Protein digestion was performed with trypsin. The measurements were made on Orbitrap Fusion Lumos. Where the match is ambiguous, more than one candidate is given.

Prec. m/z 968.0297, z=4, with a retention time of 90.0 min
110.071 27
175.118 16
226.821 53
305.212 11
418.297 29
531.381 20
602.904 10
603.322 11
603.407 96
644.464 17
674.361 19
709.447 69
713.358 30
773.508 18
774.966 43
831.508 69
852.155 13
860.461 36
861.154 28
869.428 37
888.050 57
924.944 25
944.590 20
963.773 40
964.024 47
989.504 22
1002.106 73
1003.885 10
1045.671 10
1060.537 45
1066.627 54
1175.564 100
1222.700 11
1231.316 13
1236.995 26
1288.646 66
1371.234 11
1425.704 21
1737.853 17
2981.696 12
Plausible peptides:
1) [TMTpro]-LLLEK[TMTpro]PDMLLLDEPTNHLDAESVAWLER 0.99
Elemental formula: C162[13C]14H284N38[15N]4O52S | Monoisotopic mass: 3868.0942 Da | Bond coverage: 21 of 27
Peaks accounted for: imm H at 110.07, y1+ at 175.12, intact tag at 305.21, b1+ at 418.30, b2+ at 531.38, y4+ at 603.32, b5++ at 603.41, b3+ at 644.46, y5+ at 674.36, b7++ at 709.45, y12++ at 713.36, b4+ at 773.51, b8++ at 774.97, b9++ at 831.51, y7+ at 860.46, b17+++ at 861.15, y15++ at 869.43, b10++ at 888.05, y16-H2O++ at 924.94, b11++ at 944.59, parent-NH3++++ at 963.77, parent-NH3++++ 13C at 964.02, y8+ at 989.50, b12++ at 1002.11, b21+++ at 1003.89, y9+ at 1060.54, b13++ at 1066.63, y10+ at 1175.56, b16++ at 1222.70, y11+ at 1288.65, y12+ at 1425.70, y15+ at 1737.85